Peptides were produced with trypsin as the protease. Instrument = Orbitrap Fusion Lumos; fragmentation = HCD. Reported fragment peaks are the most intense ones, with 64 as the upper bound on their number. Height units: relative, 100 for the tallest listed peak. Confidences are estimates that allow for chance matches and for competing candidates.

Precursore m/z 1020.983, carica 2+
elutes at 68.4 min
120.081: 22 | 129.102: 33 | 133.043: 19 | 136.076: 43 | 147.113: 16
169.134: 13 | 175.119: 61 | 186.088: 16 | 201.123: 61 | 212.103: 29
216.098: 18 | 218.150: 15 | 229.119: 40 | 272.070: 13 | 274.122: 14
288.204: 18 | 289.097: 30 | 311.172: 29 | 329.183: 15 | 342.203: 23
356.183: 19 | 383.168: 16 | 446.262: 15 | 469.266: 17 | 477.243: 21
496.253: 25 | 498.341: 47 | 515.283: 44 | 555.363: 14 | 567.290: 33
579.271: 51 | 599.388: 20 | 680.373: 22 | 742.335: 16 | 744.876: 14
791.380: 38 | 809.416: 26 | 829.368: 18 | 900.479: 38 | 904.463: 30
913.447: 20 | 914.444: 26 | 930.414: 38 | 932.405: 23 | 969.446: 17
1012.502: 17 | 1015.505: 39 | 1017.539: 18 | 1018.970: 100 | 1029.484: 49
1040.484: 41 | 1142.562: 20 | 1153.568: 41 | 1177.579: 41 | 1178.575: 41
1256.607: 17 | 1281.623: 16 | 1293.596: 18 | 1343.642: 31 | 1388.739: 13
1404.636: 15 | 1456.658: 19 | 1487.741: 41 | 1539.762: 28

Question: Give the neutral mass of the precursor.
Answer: (m/z − 1.00728) × 2 = 2039.951 Da.

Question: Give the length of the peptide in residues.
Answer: 18 residues.

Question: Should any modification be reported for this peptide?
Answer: Yes (carbamidomethylation on C17).

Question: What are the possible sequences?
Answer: {"AMANNPVSNIVTSYPFC(cam)R": "99%"}

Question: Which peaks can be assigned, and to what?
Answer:
- 175.119: y1+
- 579.271: y4+
- 1029.484: y8+
- 136.076: Imm-Y
- 930.414: y7+
- 1343.642: y11+
- 311.172: internal-NPV
- 1539.762: y13+
- 120.081: Imm-F
- 1142.562: y9+
- 133.043: Imm-C(cam)
- 829.368: y6+
- 1256.607: y10+
- 1281.623: b13-H2O+
- 742.335: y5+
- 274.122: b3+

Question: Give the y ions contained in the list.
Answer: y1, y4, y5, y6, y7, y8, y9, y10, y11 and y13.

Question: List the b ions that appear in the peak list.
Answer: b3.

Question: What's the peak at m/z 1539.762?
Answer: m/z 1539.762 is identified as y13+, representing the last 13 residues (PVSNIVTSYPFCR), charge 1+.

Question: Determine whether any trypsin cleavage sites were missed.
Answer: No missed sites.